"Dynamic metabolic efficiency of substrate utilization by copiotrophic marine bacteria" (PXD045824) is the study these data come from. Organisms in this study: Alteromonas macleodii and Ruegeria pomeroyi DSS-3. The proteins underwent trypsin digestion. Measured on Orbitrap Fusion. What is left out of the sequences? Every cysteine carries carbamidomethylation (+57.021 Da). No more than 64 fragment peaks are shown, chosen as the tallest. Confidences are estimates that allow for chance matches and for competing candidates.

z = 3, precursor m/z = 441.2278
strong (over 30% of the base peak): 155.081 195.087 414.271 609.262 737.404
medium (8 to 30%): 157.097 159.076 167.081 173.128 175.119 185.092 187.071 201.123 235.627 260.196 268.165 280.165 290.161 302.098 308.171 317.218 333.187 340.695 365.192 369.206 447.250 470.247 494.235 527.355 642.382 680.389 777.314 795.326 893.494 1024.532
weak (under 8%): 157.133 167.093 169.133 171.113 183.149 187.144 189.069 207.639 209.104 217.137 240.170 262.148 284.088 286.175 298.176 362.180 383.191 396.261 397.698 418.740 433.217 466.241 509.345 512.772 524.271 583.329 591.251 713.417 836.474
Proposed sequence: HGIGEDADLPGLK
How sure: firm, 99%
PTMs: none
Molecular formula: C57H92N16O20
Calculated monoisotopic mass: 1320.6674 Da
Intensity explained: 59%
Bond coverage: 10 of 12
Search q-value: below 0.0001
Source protein: Membrane protein insertase YidC (yidC, Q5LW11)
Residues: 214-226
Residues the ladder does not order: H1-G2, L12-K13
Explained peaks:
- int. PG, 155.081
- int. GE-CO, 159.076
- a2, 167.093
- int. GI, 171.113
- int. GE, 187.071
- b2, 195.087
- y4^2, 207.639
- y2, 260.196
- int. LPG, 268.165
- int. GED-H2O, 284.088
- b3-H2O, 290.161
- int. GED, 302.098
- b3, 308.171
- y3, 317.218
- b4, 365.192
- int. DLPG, 383.191
- y4-H2O, 396.261
- y4, 414.271
- a5, 466.241
- y9-H2O^2, 470.247
- b5, 494.235
- y5, 527.355
- b6-H2O, 591.251
- b6, 609.262
- y6, 642.382
- y7, 713.417
- b8-H2O, 777.314
- b8, 795.326